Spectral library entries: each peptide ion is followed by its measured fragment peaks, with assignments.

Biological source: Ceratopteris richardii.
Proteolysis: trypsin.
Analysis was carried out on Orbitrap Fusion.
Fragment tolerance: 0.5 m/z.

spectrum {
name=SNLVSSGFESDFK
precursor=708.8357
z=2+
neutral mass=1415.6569
m/z (Th),INTENSITY,Annotation
315.2,261,b3
414.3,223,b4
496.3,99,y4
507.2,95,
547.2,100,
608.4,105,
618.2,444,
625.0,80,
645.3,85,b7
670.2,112,
673.7,134,
682.0,93,
685.3,85,
687.1,152,
690.6,260,
691.5,356,
693.5,97,
696.3,176,
697.2,97,
699.5,424,prec-H2O++
700.3,288,
731.4,114,
783.3,479,
813.5,341,
829.4,214,y7
830.4,81,y7 13C
869.8,247,
870.5,271,
894.4,121,
916.3,222,y8
917.5,99,y8 13C
926.6,276,
927.5,121,
938.2,144,
1003.4,1000,y9
1004.3,452,y9 13C
1102.4,404,y10
1103.5,244,y10 13C
1215.5,89,y11
1268.4,101,
}
Conf.: 99%